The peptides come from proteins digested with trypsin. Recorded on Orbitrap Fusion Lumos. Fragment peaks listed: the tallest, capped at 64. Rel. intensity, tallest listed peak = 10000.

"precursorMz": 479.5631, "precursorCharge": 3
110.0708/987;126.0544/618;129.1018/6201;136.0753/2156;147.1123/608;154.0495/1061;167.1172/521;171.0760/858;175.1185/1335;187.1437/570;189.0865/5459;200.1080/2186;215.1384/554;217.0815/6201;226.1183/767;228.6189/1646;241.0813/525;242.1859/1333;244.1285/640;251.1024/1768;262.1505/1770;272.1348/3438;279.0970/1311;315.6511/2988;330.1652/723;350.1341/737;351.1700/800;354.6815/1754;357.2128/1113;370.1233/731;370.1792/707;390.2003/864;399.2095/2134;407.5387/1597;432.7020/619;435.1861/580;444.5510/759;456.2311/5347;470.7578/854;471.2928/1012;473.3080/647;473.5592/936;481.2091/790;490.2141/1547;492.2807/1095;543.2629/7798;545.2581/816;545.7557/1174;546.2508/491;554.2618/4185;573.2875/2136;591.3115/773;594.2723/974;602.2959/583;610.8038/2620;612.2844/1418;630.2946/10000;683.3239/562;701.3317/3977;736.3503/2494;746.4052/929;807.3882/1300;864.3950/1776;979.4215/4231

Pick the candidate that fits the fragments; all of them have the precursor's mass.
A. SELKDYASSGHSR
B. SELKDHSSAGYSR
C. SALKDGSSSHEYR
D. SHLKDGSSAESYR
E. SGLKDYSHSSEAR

A; SELKDYASSGHSR. Ion types: b and y; matched: 23 for A, 11 for B, 2 for C, 2 for D and 1 for E.

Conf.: high
Peak assignments:
mz,ion
175.12,y1 +R
262.15,y2 +S
399.21,y3 +H
200.11,y3++
456.23,y4 +G
228.62,y4++
543.26,y5 +S
272.13,y5++
630.29,y6 +S
315.65,y6++
701.33,y7 +A
351.17,y7++
864.40,y8 +Y
432.70,y8++
979.42,y9 +D
490.21,y9++
554.26,y10++ +K
610.80,y11++ +L
407.54,y11+++
217.08,b2 +SE
330.17,b3 +L
573.29,b5 +KD
736.35,b6 +Y
807.39,b7 +A
612.28,y6-H2O
683.32,y7-H2O
481.21,y9-H2O++
545.26,y10-H2O++
602.30,y11-NH3++
189.09,a2
473.56,parent-H2O+++
242.19,internal LK
244.13,internal KD
251.10,internal DY-CO
279.10,internal DY
350.13,internal DYA
357.21,internal LKD
110.07,imm. H
136.08,imm. Y